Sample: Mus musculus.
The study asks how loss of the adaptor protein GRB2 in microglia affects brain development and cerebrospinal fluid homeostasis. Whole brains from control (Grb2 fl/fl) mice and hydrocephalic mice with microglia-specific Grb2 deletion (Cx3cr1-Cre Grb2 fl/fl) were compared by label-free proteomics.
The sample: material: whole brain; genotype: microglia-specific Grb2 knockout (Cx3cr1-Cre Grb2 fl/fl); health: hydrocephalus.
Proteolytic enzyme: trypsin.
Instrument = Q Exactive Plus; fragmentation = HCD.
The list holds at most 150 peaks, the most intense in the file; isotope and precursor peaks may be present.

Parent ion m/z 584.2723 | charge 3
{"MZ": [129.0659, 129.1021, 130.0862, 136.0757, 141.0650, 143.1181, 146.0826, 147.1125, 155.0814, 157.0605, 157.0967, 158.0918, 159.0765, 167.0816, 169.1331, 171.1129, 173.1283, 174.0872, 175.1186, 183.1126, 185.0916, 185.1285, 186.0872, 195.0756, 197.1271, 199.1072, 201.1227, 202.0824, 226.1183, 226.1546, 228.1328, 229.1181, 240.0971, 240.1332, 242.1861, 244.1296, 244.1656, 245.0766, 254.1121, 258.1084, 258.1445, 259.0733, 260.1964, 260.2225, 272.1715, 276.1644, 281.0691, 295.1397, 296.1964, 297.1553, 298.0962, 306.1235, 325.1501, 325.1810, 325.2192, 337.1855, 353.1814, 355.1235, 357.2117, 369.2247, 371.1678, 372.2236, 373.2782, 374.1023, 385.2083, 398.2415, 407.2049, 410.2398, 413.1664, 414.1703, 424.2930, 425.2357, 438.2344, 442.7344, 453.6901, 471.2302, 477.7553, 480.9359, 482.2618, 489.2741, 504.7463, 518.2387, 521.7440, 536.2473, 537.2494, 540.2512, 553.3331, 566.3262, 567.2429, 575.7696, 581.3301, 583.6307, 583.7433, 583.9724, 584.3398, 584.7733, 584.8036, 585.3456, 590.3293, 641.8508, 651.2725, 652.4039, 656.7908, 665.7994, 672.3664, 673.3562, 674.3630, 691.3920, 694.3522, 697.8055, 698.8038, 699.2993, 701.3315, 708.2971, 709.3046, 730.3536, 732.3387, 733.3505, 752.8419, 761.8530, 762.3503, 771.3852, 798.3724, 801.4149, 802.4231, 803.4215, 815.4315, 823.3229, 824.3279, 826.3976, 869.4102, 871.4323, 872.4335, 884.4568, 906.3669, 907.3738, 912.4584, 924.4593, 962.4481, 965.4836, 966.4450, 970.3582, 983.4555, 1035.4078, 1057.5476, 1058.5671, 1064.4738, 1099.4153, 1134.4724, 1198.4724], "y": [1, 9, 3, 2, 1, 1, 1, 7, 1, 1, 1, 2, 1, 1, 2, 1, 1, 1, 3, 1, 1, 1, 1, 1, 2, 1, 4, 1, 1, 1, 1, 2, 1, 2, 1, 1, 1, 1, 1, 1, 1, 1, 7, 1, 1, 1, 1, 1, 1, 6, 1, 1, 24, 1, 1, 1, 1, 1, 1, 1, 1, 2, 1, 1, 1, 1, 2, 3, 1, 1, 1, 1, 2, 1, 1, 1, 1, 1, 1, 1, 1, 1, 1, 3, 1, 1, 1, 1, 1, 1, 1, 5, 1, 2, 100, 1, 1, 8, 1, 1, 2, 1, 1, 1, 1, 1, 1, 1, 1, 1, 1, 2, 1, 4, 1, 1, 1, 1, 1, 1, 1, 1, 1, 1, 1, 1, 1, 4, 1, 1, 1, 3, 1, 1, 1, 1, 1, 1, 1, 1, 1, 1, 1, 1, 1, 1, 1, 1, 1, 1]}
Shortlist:
1. VEKPVVEM[+15.9949]DGDEMTR: 99%
Modifications: oxidation on M8 | Molecular formula: C71H119N19O28S2 | Precursor mass error: +2.1 ppm | Share of listed intensity explained: 14% | Backbone bonds with an ion: 12 of 14 | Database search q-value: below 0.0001 | Protein match: Isocitrate dehydrogenase [NADP], mitochondrial (Idh2, P54071) | Protein positions: 46-60 | Protein's organism: Mus musculus | Stretches of unproven order: V1-E2, P4-V5
Ions assigned: y7+ 823.3229; y6+ 708.2971; a2+ 201.1227; y1+ 175.1186; y4+ 536.2473; b2+ 229.1181; y5+ 651.2725; y1-NH3+ 158.0918; y3+ 407.2049; y7+ M+1 824.3279; y6+ M+1 709.3046; y13++ 761.8530; y8+ 970.3582; int PVV 296.1964; y12++ 697.8055; b5+ 553.3331; y2+ 276.1644; y13-H2O++ 752.8419; y10-CH4SO+ 1134.4724; int PVVE 425.2357; b6+ 652.4039; y12-CH4SO++ 665.7994; y13++ M+1 762.3503; y9-CH4SO+ 1035.4078; b3+ 357.2117; y9+ 1099.4153; int KPVV 424.2930; y4-H2O+ 518.2387; y10+ 1198.4724; y4+ M+1 537.2494